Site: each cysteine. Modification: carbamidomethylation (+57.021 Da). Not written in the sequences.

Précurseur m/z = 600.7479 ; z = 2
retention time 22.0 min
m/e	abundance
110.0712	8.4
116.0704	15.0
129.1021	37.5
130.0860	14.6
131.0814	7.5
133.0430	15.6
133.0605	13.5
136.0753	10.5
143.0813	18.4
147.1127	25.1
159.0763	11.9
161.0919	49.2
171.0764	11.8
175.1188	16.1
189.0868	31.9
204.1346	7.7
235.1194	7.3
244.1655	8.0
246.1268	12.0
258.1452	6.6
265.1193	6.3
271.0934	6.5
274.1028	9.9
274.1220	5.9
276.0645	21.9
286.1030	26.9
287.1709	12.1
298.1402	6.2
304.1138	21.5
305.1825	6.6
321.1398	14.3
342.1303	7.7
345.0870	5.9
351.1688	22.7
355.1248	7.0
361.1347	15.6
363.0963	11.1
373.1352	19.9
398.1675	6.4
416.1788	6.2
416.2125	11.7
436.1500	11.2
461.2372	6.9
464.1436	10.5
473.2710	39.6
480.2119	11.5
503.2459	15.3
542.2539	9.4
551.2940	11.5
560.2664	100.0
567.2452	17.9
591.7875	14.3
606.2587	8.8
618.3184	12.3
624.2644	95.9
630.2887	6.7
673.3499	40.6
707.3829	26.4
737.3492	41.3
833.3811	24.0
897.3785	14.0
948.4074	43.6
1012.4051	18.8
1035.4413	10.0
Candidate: TSDCIGSEGM(+15.99)K - 0.99
Modified residues: oxidation on M10
Chemical formula: C45H77N13O21S2
Bonds covered: 8 of 10
Protein match: AT-rich interactive domain-containing protein 4A (ARID4A, P29374)
Protein positions: 886-896
Protein's organism: Homo sapiens
Precursor neutral mass: 1199.481 Da
Order taken from the database: T1-S2, G9-M10
Identified fragments:
y1-H2O 129.1021
y1-NH3 130.0860
imm(C(cam)) 133.0430
y1 147.1127
a2 161.0919
b2-H2O 171.0764
b2 189.0868
IGS internal 258.1452
GSE internal 274.1028
b3-H2O 286.1030
y3-CH4SO 287.1709
b3 304.1138
SDC-H2O internal 345.0870
y3 351.1688
SDC internal 363.0963
y4-CH4SO 416.2125
a4 436.1500
b4 464.1436
y4 480.2119
y5-CH4SO 503.2459
y6-CH4SO 560.2664
y5 567.2452
y6-H2O 606.2587
y6 624.2644
y7-CH4SO 673.3499
y7 737.3492
y8-CH4SO 833.3811
y8 897.3785
y9-CH4SO 948.4074
y9 1012.4051
y10-CH4SO 1035.4413

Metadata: Taxonomy: Homo sapiens. Sample conditions: clinical group: histologically normal; time: adult; material: CD8+ T cells; extract: SDS-PAGE gel protein fractionation; method: gel fractionation, LTQ Orbitrap Elite; fraction: 05. Proteolytic enzyme: trypsin. Ions fragmented via HCD.